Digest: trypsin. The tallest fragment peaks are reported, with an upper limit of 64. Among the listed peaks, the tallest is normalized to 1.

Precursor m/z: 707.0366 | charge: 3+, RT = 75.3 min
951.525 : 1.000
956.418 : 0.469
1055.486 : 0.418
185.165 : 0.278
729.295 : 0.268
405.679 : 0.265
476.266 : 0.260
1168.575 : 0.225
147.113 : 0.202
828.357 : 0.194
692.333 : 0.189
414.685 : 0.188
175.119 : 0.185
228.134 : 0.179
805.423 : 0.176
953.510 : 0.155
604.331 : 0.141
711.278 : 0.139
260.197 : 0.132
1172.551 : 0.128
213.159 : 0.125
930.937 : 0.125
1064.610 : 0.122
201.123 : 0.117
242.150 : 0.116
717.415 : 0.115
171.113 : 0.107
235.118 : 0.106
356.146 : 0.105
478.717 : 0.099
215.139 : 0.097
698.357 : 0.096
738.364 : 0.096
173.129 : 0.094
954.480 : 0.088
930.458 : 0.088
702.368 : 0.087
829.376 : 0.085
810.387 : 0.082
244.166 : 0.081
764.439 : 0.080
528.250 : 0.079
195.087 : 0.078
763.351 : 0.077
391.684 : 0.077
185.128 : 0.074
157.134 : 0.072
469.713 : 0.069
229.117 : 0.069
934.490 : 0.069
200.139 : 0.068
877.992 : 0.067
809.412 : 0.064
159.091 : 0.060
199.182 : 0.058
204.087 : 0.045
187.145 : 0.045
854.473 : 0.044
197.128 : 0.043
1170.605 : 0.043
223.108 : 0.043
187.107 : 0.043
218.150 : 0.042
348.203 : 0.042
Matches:
1. HGDFGGGTVQVIPHITNEIK: very high
Chemical formula: C94H147N27O29
Cleavages seen: 11 of 19
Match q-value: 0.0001
Measured neutral mass: 2118.088 Da
Order taken from the database: H1-G2, D3-T8, T16-E18
Matched peaks: y1 = 147.113, TV-CO internal = 173.129, VI-CO internal = 185.165, IT-CO internal = 187.145, b2 = 195.087, IT-H2O internal = 197.128, VQ-CO internal = 200.139, TV internal = 201.123, VI internal = 213.159, IT internal = 215.139, VQ internal = 228.134, PH internal = 235.118, y2 = 260.197, IPH internal = 348.203, b8-H2O(2+) = 356.146, b9-H2O(2+) = 405.679, b9(2+) = 414.685, b10-H2O(2+) = 469.713, y8(2+) = 476.266, b10(2+) = 478.717, b11(2+) = 528.250, y5 = 604.331, PHITNE internal = 692.333, b8-H2O = 711.278, y6 = 717.415, b8 = 729.295, b9 = 828.357, y7 = 854.473, b18(2+) = 930.458, y8-NH3 = 934.490, y8 = 951.525, b10 = 956.418, b11 = 1055.486, y9 = 1064.610, b12 = 1168.575